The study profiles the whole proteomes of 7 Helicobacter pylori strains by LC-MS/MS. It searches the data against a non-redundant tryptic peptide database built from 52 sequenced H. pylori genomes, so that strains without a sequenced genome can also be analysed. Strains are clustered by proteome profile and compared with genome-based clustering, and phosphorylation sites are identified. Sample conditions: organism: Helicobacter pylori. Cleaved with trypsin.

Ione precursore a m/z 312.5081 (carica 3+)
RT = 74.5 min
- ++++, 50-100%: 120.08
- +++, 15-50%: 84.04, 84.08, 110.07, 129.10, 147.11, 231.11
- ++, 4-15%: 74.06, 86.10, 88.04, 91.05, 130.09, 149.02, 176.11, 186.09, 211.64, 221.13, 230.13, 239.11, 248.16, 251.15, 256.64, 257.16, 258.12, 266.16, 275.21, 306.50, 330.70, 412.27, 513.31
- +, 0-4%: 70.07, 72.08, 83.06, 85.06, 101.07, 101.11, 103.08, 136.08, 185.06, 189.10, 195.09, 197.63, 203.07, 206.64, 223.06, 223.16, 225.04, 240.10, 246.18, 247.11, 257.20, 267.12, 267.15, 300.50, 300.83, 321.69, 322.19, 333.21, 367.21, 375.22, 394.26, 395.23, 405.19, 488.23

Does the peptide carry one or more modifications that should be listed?
No modification to report.

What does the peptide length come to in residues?
Length: 7 residues.

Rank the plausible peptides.
QFFTHKK
Certainty: 99%

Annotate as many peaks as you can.
74.06 → y1++
84.04 → imm(Q-NH3)
84.08 → imm(K-NH3)
101.07 → a1+
101.11 → imm(K)
110.07 → imm(H)
120.08 → imm(F)
129.10 → y1-H2O+
130.09 → y1-NH3+
147.11 → y1+
206.64 → y3++
239.11 → TH internal
248.16 → y4-H2O++
257.16 → y4++
257.20 → y2-H2O+
258.12 → b2-H2O+
266.16 → HK internal
275.21 → y2+
306.50 → prec-H2O+++
321.69 → y5-H2O++
330.70 → y5++
367.21 → THK internal
394.26 → y3-H2O+
405.19 → b3-H2O+
412.27 → y3+
513.31 → y4+

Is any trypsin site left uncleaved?
Number missed: 1, directly after K6.